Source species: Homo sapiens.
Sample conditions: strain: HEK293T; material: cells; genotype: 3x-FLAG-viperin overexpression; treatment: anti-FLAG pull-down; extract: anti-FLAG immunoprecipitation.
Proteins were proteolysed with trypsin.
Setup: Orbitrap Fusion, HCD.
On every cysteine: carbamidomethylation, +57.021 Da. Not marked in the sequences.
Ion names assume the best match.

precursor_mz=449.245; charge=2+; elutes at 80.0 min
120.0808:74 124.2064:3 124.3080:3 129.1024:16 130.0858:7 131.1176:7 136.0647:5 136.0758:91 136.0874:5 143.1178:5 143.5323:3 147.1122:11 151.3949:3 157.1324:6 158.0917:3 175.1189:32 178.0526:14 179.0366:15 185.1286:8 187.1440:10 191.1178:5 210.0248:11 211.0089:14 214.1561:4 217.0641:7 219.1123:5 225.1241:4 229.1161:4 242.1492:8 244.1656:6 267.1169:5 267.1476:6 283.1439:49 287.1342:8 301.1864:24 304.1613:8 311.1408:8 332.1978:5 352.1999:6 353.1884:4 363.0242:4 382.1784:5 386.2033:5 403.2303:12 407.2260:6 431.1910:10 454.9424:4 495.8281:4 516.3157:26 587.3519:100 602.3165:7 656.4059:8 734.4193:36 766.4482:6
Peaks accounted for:
m/z 175.12: y(1) +R
m/z 304.16: y(2) +E
m/z 403.23: y(3) +V
m/z 516.32: y(4) +L
m/z 587.35: y(5) +A
m/z 734.42: y(6) +F
m/z 311.14: b(2) +YF
m/z 382.18: b(3) +A
m/z 158.09: y(1)-NH3
m/z 287.13: y(2)-NH3
m/z 386.20: y(3)-NH3
m/z 283.14: a(2)
m/z 157.13: internal-AL-CO
m/z 185.13: internal-AL
m/z 191.12: internal-FA-CO
m/z 219.11: internal-FA
m/z 229.12: internal-VE
m/z 332.20: internal-FAL
m/z 120.08: immonium F
m/z 136.08: immonium Y
Top hit: YFALVER
Confidence: 99%
Elemental formula: C43H64N10O11
Bond coverage: 6 of 6
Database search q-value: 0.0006
From protein: Vacuolar protein sorting-associated protein 51 homolog (VPS51, Q9UID3)
Taxon: Homo sapiens
Precursor neutral mass: 896.475 Da
Order not fixed by the main ion series: none